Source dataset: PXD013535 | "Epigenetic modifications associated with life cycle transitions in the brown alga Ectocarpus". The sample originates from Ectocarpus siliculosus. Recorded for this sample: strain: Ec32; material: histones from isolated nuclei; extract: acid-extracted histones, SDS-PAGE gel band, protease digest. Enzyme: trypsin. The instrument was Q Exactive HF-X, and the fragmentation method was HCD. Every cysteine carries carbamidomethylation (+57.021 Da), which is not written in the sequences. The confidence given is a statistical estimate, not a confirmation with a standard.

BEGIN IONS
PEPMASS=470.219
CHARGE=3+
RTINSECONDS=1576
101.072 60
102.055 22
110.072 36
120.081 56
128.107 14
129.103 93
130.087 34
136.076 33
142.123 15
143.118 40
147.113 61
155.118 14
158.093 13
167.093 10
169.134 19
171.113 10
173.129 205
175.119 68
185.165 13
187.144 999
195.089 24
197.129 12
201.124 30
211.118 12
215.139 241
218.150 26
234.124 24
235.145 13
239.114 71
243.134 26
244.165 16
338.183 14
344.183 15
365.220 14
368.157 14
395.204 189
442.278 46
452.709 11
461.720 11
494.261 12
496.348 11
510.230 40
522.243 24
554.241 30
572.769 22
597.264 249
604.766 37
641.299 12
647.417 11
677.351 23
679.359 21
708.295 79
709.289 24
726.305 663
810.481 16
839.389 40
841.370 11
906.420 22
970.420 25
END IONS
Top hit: TVTHEEAM(+15.99)EFAK
Confidence: 90%
Other contenders: none found
Calculated mass: 1407.6340 Da
Intensity explained: 19%
Cleavages seen: 9 of 11
Protein match: Rab11A, RAB family GTPase (Rab11A, D8LQC1)
Position in protein: 133-144
Matched peaks:
173.129 a2
129.103 y1-H2O
147.113 y1
120.081 imm(F)
604.766 y10++
110.072 imm(H)
130.087 y1-NH3
554.241 y9++
201.124 b2
218.150 y2
970.420 y8
522.243 y9-CH4SO++
906.420 y8-CH4SO
102.055 imm(E)
572.769 y10-CH4SO++
365.220 y3
494.261 y4
641.299 y5
841.370 y7
Likely co-fragmented peptide: TLESDGYR (2+), giving y1 175.119, b2 215.139, y2 338.183, b3 344.183, y3 395.204, y4 510.230, y5 597.264, y6 726.305, y7 839.389